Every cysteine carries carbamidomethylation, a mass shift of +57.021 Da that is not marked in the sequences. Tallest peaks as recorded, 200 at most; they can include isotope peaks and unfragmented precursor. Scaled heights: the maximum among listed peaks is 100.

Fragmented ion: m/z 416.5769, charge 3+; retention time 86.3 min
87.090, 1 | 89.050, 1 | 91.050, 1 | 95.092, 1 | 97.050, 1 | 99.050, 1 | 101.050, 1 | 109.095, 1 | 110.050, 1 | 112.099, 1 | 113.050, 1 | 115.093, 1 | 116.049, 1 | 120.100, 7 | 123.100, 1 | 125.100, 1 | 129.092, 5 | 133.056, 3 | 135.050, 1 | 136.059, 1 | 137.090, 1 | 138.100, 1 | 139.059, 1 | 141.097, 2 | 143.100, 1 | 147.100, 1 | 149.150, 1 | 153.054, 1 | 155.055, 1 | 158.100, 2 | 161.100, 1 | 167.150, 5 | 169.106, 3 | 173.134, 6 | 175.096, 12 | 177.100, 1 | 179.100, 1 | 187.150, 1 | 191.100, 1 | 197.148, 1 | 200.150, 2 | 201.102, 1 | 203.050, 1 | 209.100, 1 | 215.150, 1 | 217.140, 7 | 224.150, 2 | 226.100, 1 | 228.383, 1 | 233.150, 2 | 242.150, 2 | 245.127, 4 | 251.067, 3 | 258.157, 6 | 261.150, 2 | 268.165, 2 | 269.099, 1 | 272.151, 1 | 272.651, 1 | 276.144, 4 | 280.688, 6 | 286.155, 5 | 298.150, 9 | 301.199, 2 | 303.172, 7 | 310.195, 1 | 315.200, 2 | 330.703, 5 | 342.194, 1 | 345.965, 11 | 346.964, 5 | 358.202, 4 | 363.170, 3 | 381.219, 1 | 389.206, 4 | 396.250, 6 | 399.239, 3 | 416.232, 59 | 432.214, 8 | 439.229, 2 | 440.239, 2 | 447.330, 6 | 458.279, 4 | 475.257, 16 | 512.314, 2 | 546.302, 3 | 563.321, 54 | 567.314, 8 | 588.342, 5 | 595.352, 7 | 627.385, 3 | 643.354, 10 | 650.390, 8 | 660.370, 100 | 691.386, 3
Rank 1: AKQFLPFLQR
Chance of being right: 85%
Modified residues: none; Mass error: -7.8 ppm; Bonds covered: 4 of 9; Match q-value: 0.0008; Observed mass: 1246.709 Da
Ion assignments: y2 = 303.172, b4 = 475.257, y4 = 563.321, b5 = 588.342, y5 = 660.370

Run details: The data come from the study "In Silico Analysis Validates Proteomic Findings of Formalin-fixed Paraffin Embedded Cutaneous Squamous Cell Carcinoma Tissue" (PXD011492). Species of origin: Homo sapiens. Conditions of this sample: material: skin tissue, formalin-fixed paraffin-embedded, laser-capture microdissected; clinical group: cutaneous squamous cell carcinoma tumor. Digestion enzyme: trypsin. Spectra from LTQ Orbitrap.